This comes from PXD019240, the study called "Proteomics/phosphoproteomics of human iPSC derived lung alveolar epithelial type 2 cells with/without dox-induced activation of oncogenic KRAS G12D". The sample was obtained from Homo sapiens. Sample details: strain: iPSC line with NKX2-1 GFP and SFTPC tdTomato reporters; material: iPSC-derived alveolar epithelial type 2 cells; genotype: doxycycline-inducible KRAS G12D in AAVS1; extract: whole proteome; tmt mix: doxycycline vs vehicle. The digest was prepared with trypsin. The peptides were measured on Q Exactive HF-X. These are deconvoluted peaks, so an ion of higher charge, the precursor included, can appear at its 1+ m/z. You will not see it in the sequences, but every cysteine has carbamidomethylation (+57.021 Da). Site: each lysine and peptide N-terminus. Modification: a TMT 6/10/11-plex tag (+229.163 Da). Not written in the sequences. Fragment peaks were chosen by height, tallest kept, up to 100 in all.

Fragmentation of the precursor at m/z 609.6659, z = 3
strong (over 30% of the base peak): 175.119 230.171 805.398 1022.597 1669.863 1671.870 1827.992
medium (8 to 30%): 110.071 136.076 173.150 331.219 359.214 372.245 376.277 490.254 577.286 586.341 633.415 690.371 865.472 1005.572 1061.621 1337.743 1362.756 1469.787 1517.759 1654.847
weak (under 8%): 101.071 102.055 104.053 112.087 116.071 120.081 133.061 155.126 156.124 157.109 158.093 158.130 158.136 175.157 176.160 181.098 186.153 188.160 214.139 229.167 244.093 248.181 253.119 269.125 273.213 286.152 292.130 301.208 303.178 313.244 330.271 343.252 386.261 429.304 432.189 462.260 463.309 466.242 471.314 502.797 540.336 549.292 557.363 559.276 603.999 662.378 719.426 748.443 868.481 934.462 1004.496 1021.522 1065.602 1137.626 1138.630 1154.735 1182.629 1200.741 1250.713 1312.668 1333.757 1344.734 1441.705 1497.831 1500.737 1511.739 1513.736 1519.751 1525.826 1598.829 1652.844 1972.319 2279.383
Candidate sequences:
1) EMSIDQAKYQR (prob. 99%)
Modifications: only the fixed ones
Elemental formula: C73[13C]8H133N19[15N]2O24S
Error: -0.2 ppm
Share of listed intensity explained: 43%
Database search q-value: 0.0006
From protein: Solute carrier family 12 member 2 (SLC12A2, P55011)
Position in protein: 834-844
Neutral mass: 1825.976 Da
Residues whose order the peaks leave open: Q6-A7
Peak annotations:
| m/z | ion |
|---|---|
| 230.171 | cleaved tag |
| 1022.597 | y6 |
| 175.119 | y1 |
| 805.398 | b5 |
| 577.286 | b3 |
| 359.214 | b1 |
| 136.076 | imm Y |
| 490.254 | b2 |
| 1005.572 | y6-NH3 |
| 331.219 | a1 |
| 690.371 | b4 |
| 1337.743 | y9 |
| 101.071 | imm Q |
| 112.087 | imm R-NH3 |
| 158.093 | y1-NH3 |
| 303.178 | y2 |
| 466.242 | y3 |
| 559.276 | b3-H2O |
| 1004.496 | b7 |
| 102.055 | imm E |
| 549.292 | a3 |
| 104.053 | imm M |
| 286.152 | y2-NH3 |
| 662.378 | a4 |
| 1250.713 | y8 |
| 1344.734 | b8-NH3 |
| 462.260 | a2 |
| 1137.626 | y7 |
| 157.109 | y1-H2O |
| 557.363 | int(QAK) |